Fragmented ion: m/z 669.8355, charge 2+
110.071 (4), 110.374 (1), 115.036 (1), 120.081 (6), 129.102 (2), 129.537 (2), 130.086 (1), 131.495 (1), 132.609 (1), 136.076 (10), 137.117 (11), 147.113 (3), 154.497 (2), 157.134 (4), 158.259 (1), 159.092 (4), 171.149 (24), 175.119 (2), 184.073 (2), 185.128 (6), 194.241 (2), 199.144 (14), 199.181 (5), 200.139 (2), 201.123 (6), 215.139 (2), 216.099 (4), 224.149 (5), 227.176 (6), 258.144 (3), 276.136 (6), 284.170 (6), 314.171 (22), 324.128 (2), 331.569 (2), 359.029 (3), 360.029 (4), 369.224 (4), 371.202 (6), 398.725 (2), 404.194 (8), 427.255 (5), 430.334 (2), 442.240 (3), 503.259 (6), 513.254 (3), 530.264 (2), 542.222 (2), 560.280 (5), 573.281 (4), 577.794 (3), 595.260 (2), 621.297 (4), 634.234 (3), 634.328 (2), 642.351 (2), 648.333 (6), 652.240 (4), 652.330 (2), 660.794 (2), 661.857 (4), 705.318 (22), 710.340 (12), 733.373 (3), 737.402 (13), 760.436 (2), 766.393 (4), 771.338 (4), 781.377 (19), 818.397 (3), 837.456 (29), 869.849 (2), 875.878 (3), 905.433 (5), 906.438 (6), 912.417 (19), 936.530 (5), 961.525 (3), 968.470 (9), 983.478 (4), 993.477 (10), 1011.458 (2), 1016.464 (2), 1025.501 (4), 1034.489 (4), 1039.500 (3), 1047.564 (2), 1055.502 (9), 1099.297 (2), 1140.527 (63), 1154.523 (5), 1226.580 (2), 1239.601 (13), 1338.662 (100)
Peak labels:
m/z 284.170: y(2)
m/z 371.202: y(3)
m/z 442.240: y(4)
m/z 573.281: y(5)
m/z 710.340: y(6)
m/z 781.377: y(7)
m/z 912.417: y(8)
m/z 1025.501: y(9)
m/z 513.254: y(9)++
m/z 1140.527: y(10)
m/z 1239.601: y(11)
m/z 199.144: b(2)
m/z 314.171: b(3)
m/z 427.255: b(4)
m/z 766.393: b(7)
m/z 968.470: b(9)
m/z 1055.502: b(10)
m/z 171.149: a(2)
m/z 1338.662: precursor
m/z 110.071: Imm-H
Proposed sequence: VVDLMAHMASK[Label:13C(6)15N(2)]E, firm
Modified residues: a heavy SILAC label on K11
Elemental formula: C50[13C]6H95N13[15N]2O18S2
Explained intensity: 52%
Organism: Homo sapiens
Residues the ladder does not order: K11-E12

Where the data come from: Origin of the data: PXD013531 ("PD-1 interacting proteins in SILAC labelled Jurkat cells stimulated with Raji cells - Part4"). Biological source: Homo sapiens. The study identifies proteins that interact with PD-1 in Jurkat T cells expressing Twin-Strep-tagged PD-1 after contact with SILAC heavy-labelled Raji B cells, expressing or lacking PD-L1, that present the superantigen SEE. Cells were analysed before stimulation and after 2 min of stimulation, in three independent replicates. Recorded for this sample: strain: Jurkat T cells with heavy-labelled Raji B cells; material: PD-1-OST affinity-purified complexes from cell lysate; extract: Strep-Tactin affinity purification. Protein cleavage by trypsin. Instrument: Orbitrap Fusion Lumos. These are deconvoluted peaks, so an ion of higher charge, the precursor included, can appear at its 1+ m/z.